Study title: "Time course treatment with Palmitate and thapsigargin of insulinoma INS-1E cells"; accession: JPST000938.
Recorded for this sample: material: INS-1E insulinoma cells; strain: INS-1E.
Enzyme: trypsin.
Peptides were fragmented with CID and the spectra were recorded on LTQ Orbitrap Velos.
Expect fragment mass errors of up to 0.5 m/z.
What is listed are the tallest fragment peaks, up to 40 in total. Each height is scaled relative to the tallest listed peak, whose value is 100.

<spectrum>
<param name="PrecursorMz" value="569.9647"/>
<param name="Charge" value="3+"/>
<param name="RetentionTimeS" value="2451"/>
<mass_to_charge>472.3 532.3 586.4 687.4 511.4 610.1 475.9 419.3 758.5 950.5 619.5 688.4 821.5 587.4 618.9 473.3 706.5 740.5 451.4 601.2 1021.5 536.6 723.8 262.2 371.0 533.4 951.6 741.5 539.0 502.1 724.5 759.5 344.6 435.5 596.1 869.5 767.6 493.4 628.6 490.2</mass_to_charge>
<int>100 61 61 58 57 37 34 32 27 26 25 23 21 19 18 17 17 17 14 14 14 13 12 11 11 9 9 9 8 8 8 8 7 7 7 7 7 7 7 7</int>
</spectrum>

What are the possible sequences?
(+304.21)-NLSSDEATNPISR [almost certain]

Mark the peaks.
262.2 [y2], 344.6 [y6++], 419.3 [b1], 435.5 [y8-H2O++], 472.3 [y4], 473.3 [y4 isotope], 475.9 [b6++], 502.1 [y9++], 511.4 [b7++], 532.3 [b2], 533.4 [b2 isotope], 586.4 [y5], 587.4 [y5 isotope], 610.1 [b9-H2O++], 618.9 [b9++], 619.5 [b3], 687.4 [y6], 706.5 [b4], 723.8 [b11++], 740.5 [y7-H2O], 741.5 [y7-H2O isotope], 758.5 [y7 or b12-H2O++], 767.6 [b12++], 821.5 [b5], 869.5 [y8-H2O], 950.5 [b6], 951.6 [b6 isotope], 1021.5 [b7]

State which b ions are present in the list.
b1, b2, b3, b4, b5, b6, b7, b9, b11 and b12.